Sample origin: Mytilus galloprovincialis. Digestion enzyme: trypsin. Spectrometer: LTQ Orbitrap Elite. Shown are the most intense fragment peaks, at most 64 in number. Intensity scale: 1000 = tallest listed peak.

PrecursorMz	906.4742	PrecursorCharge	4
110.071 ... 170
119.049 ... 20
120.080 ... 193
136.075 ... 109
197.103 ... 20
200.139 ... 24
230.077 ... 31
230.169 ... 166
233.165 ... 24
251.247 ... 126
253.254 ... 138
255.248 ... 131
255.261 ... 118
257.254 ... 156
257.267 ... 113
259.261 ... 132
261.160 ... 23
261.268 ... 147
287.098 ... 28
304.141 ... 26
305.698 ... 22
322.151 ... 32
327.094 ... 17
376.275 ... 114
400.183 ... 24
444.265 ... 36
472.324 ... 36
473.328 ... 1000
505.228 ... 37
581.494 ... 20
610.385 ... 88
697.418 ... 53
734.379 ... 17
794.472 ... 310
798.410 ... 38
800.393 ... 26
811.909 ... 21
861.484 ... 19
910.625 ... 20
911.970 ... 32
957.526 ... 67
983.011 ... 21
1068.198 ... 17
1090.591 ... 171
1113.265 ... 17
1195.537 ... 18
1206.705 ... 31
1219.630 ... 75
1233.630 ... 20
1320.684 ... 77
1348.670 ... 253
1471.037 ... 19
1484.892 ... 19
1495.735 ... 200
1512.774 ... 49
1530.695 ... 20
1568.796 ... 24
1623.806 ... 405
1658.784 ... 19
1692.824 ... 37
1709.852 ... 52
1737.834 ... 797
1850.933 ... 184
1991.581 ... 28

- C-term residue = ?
  Lysine, written K.

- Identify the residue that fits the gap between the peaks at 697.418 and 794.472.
  Here the gap is 97.054, a match for proline (P) with its residue mass of 97.053.

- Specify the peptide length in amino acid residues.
  Number of residues: 25.

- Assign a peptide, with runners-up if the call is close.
  [TMT6plex]-C[Carbamidomethyl]DK[TMT6plex]LDEEFQNILGNDGVFLYPSHPK[TMT6plex] (high, 99%)

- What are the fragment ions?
  immonium H 110.07 | immonium F 120.08 | immonium Y 136.08 | ND internal 230.08 | intact tag 230.17 | FL-28 internal 233.17 | FL internal 261.16 | GND internal 287.10 | PSH-18 internal 304.14 | y(3)(2+) 305.70 | PSH internal 322.15 | y(1) 376.28 | LGND internal 400.18 | y(2) 473.33 | b(2) 505.23 | y(3) 610.39 | y(4) 697.42 | y(5) 794.47 | y(6) 957.53 | b(5) 1090.59 | b(6) 1219.63 | a(7) 1320.68 | b(7) 1348.67 | b(8) 1495.74 | b(9) 1623.81 | a(10) 1709.85 | b(10) 1737.83 | b(11) 1850.93

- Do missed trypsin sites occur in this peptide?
  The chain stayed uncut after K3, which makes 1.